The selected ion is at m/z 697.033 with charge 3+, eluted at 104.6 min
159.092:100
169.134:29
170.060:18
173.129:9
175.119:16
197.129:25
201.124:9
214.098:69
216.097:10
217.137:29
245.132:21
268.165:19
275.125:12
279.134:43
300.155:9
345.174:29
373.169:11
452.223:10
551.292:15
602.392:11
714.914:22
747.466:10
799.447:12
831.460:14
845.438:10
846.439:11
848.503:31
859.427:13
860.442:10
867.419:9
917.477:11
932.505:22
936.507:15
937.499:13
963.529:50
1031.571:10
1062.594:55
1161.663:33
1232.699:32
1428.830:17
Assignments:
y6: 747.466
y7 +T: 848.503
y8 +D: 963.529
y9 +V: 1062.594
y10 +V: 1161.663
y11 +A: 1232.699
y13 +PV: 1428.830
y13++: 714.914
b2 +WW: 373.169
y7-NH3: 831.460
a2: 345.174
PV-CO internal: 169.134
SI-CO internal: 173.129
PV internal: 197.129
SI internal: 201.124
PVA internal: 268.165
Imm-W: 159.092
Call: WWGSGSPVAVVDTSIRPFK [90%]
Theoretical neutral mass: 2088.0793 Da; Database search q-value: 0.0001; From protein: Epoxide hydrolase (jheh-lp1, C6KWM5); Residues the ladder does not order: G3-S6, P7-V8, S14-K19

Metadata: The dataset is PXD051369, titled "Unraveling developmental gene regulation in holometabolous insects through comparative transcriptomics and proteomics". Sample: Bombyx mori. The proteins were cleaved with trypsin. Acquisition details: instrument Orbitrap Exploris 480, fragmentation HCD.